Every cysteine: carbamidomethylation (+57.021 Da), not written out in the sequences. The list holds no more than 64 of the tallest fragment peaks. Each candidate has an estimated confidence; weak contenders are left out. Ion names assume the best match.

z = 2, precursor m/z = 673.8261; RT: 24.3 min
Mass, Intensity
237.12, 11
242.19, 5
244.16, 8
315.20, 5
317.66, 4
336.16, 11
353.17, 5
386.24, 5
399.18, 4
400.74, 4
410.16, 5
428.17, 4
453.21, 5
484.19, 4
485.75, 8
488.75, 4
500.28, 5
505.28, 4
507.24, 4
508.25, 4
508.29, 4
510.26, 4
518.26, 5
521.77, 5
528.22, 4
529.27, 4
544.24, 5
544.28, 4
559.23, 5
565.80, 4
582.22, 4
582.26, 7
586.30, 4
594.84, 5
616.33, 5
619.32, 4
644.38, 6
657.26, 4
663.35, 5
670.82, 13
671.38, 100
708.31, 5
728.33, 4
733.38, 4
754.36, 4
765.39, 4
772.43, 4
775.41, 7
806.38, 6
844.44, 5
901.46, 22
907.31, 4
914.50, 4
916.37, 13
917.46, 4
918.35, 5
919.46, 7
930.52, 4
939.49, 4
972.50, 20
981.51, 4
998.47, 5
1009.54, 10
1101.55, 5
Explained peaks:
244.16  y2 +PK
315.20  y3 +A
386.24  y4 +A
616.33  y6 +ET
844.44  y8 +LD
901.46  y9 +G
972.50  y10 +A
1101.55  y11 +E
428.17  b5-H2O
Possible identities: {"SASEAGLDETAAPK": "99%"}
Modified residues: none; Elemental formula: C55H91N15O24; Monoisotopic mass: 1345.6361 Da; Precursor mass error: +1.1 ppm; Matched intensity: 17%; Bonds covered: 8 of 13; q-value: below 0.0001; Neutral mass: 1345.638 Da; Order taken from the database: S1-S3, L7-D8, E9-T10, P13-K14

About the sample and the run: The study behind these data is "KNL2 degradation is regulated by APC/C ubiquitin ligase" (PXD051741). Sample origin: Arabidopsis thaliana. The sample: extract: IgG bead affinity purification, in-gel tryptic digest. The digesting enzyme was trypsin. Analysis was carried out on maXis.